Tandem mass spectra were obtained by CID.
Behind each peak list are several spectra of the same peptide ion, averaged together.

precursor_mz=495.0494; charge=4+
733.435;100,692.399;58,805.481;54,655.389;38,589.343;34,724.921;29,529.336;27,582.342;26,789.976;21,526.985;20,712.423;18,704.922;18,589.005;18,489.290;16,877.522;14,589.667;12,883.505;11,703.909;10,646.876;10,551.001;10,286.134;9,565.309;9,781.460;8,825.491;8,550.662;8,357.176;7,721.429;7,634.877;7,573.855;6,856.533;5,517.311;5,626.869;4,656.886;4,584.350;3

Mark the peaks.
582.34 [y5+]; 877.52 [y8+ +PVV]; 517.31 [y9++ +R]; 573.86 [y10++ +I]; 655.39 [y11++ +Y]; 704.92 [y12++ +V]; 733.44 [y13++ +G]; 489.29 [y13+++]; 789.98 [y14++ +I]; 526.99 [y14+++]; 825.49 [y15++ +A]; 550.66 [y15+++]; 589.01 [y16+++ +D]; 565.31 [y5-NH3+]; 646.88 [y11-NH3++]; 724.92 [y13-NH3++]; 781.46 [y14-NH3++]; 286.13 [int. VDA]; 357.18 [int. DAIG]; 551.00 [y15+++ M+1]; 589.34 [y16+++ M+1]

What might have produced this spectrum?
LVDAIGVYIRPVVPGRPR
Estimated probability: 99%
Other possibilities: nothing close

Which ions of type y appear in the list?
y5, y8, y9, y10, y11, y12, y13, y14, y15 and y16.